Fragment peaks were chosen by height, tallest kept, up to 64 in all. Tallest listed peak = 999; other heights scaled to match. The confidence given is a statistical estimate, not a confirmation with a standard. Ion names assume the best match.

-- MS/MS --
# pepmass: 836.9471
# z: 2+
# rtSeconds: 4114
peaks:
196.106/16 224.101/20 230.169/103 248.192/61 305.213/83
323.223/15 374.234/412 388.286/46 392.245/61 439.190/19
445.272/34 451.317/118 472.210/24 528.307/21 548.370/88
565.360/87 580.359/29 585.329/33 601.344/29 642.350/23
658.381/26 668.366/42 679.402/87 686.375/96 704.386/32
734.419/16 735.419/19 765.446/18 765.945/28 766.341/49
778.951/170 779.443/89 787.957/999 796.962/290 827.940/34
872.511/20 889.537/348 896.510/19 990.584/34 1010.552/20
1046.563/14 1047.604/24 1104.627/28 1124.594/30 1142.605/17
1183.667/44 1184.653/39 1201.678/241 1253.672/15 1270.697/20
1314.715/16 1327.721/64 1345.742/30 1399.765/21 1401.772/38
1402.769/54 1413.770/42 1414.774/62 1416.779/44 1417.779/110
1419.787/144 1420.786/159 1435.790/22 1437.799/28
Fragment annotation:
- y1 +K[+304.2071], 451.317
- y2 +N, 565.360
- y3 +N, 679.402
- y5 +PL, 889.537
- y5²⁺, 445.272
- y6 +T, 990.584
- y7 +G, 1047.604
- y8 +G, 1104.627
- y9 +P, 1201.678
- y9²⁺, 601.344
- b1 +[+304.2071]-S[+79.9663], 472.210
- y5-NH3, 872.511
- y9-H2O, 1183.667
- y9-NH3, 1184.653
- b3-H3PO4, 528.307
- b4-H3PO4, 585.329
- b5-H3PO4, 686.375
- b5-H2O, 766.341
- b7-H3PO4, 896.510
- b8-H3PO4, 1010.552
- b9-H3PO4, 1124.594
- precursor-H3PO4²⁺, 787.957
- precursor-H2O²⁺, 827.940
- tag ion, 305.213
Plausible peptides:
#1 [+304.2071]-S[+79.9663]PGGTPLNNK[+304.2071]	confident, 99%
Monoisotopic mass: 1671.8842 Da; Precursor mass error: -2.7 ppm; Share of listed intensity explained: 50%; Cleavages seen: 8 of 9; Precursor neutral mass: 1671.880 Da; Stretches of unproven order: P6-L7

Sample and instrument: Sample details: fraction: 1. Proteins were subjected to digestion with trypsin. The fragmentation method was HCD.